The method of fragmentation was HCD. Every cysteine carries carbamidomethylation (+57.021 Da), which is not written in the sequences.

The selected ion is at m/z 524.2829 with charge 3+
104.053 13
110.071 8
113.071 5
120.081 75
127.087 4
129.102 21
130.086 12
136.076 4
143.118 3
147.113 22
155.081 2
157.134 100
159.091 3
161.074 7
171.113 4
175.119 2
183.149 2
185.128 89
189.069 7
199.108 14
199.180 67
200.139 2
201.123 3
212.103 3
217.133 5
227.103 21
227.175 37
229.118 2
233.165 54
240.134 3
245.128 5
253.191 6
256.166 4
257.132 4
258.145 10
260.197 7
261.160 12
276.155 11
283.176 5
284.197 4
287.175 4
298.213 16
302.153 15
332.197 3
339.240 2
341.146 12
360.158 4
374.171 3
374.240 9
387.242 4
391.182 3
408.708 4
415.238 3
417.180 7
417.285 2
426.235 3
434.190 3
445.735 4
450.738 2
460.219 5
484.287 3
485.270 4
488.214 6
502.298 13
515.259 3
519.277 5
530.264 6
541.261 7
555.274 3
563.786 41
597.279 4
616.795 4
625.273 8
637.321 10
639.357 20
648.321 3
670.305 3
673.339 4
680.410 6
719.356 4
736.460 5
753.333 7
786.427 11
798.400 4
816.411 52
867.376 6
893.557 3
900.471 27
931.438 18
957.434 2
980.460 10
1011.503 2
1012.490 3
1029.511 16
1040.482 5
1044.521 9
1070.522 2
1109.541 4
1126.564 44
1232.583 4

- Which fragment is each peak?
  110.071  imm H
120.081  imm F
129.102  y1-H2O
130.086  y1-NH3
147.113  y1
157.134  a2
185.128  b2
199.108  PE-CO internal
217.133  FP-CO internal
227.103  PE internal
233.165  LF-CO internal
245.128  FP internal
260.197  y2
261.160  LF internal
298.213  b3
332.197  ALF internal
341.146  PEN internal
374.171  FPE internal
374.240  y3
450.738  y7²⁺
484.287  y4-H2O
485.270  y4-NH3
488.214  FPEN internal
502.298  y4
515.259  y8²⁺
555.274  y9-NH3²⁺
563.786  y9²⁺
625.273  PENFH internal
637.321  y10²⁺
639.357  y5
753.333  PENFHQ internal
786.427  y6
900.471  y7
1011.503  y8-H2O
1012.490  y8-NH3
1029.511  y8
1109.541  y9-NH3
1126.564  y9

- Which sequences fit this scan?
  {"LALFPENFHQNLK": 0.99}

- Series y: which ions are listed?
  y1, y2, y3, y4, y5, y6, y7, y8, y9 and y10.

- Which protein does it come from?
  COMM domain-containing protein 9 (COMMD9, Q9P000), residues 83 to 95.